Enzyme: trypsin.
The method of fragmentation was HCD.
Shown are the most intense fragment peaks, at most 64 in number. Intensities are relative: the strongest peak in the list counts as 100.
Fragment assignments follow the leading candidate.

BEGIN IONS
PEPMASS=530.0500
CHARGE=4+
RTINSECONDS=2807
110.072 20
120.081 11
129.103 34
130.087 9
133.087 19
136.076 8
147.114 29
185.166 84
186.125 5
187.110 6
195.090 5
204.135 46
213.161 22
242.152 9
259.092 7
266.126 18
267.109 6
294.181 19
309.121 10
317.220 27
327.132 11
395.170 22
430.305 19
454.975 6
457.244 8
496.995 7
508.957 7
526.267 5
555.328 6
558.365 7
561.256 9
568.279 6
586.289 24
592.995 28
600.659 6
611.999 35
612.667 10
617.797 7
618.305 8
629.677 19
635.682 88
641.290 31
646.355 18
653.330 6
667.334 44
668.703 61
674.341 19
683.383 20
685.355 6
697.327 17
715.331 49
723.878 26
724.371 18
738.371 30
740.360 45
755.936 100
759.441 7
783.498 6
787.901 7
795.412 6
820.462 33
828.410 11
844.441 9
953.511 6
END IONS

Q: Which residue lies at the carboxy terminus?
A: Lysine, written K.

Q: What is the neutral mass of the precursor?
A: The value is 2116.171 Da, the product of (m/z − 1.00728) and 4.

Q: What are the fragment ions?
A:
147.11,y(1) +K
204.14,y(2) +G
317.22,y(3) +I
430.31,y(4) +I
558.37,y(5) +Q
755.94,y(13)++
820.46,y(14)++ +E
593.00,y(15)+++ +H
612.00,y(16)+++ +G
635.68,y(17)+++ +A
668.70,y(18)+++ +V
213.16,b(2) +IV
667.33,b(12)++
723.88,b(13)++ +L
844.44,b(15)++ +LQ
129.10,y(1)-H2O
130.09,y(1)-NH3
186.13,y(2)-H2O
187.11,y(2)-NH3
185.17,a(2)
195.09,int(GH)
242.15,int(LQ)
266.13,int(AGH)
267.11,int(HE)
395.17,int(AGHE)
110.07,immonium H

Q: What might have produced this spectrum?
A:
1. IVAGHEPERTNELLQIIGK	0.99

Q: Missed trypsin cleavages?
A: 1 (after R9).

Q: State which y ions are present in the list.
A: y1, y2, y3, y4, y5, y13, y14, y15, y16, y17 and y18.